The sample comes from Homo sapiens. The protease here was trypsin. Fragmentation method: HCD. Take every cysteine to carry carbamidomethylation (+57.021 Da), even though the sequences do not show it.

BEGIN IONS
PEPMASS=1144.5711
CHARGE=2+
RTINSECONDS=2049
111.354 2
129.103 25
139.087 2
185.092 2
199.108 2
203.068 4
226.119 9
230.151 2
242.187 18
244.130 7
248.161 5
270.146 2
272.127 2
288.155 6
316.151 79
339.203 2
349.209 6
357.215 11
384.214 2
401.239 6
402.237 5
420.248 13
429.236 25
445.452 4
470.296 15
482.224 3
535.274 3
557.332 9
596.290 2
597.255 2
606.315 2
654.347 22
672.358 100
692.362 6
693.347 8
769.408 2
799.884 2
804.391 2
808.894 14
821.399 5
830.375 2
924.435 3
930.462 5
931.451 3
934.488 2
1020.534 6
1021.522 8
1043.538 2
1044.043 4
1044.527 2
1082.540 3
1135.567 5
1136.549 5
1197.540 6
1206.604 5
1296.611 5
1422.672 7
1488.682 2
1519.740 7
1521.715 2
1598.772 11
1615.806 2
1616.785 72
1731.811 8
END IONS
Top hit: SDILKDPPSEANSIQSAN[Deamidated]ATTK
Match confidence: 0.99
Modifications: deamidation on N18 | Molecular formula: C95H158N26O39 | Calculated monoisotopic mass: 2287.1179 Da | Precursor error: +4.2 ppm | Intensity explained: 88% | Bonds covered: 18 of 21 | From protein: RING1 and YY1-binding protein (RYBP, Q8N488) | Position in protein: 115-136 | Order taken from the database: S1-D2, S9-E10, T21-K22
Peak annotations:
  248.161 y2 +TK
  349.209 y3 +T
  420.248 y4 +A
  535.274 y5 +N[Deamidated]
  606.315 y6 +A
  693.347 y7 +S
  821.399 y8 +Q
  934.488 y9 +I
  1021.522 y10 +S
  1135.567 y11 +N
  1206.604 y12 +A
  1422.672 y14 +SE
  1519.740 y15 +P
  1616.785 y16 +P
  808.894 y16 2+
  1731.811 y17 +D
  930.462 y18 2+ +K
  1043.538 y20 2+ +IL
  203.068 b2 +SD
  316.151 b3 +I
  429.236 b4 +L
  557.332 b5 +K
  672.358 b6 +D
  769.408 b7 +P
  1082.540 b10 +PSE
  129.103 y1-H2O
  230.151 y2-H2O
  402.237 y4-H2O
  1598.772 y16-H2O
  799.884 y16-H2O 2+
  654.347 b6-H2O
  1136.549 b11-NH3
  288.155 a3
  401.239 a4
  185.092 int PS
  242.187 int LK
  244.130 int KD
  357.215 int LKD
  470.296 int DILK
  482.224 int PPSEA
  1044.043 y20 2+ isotope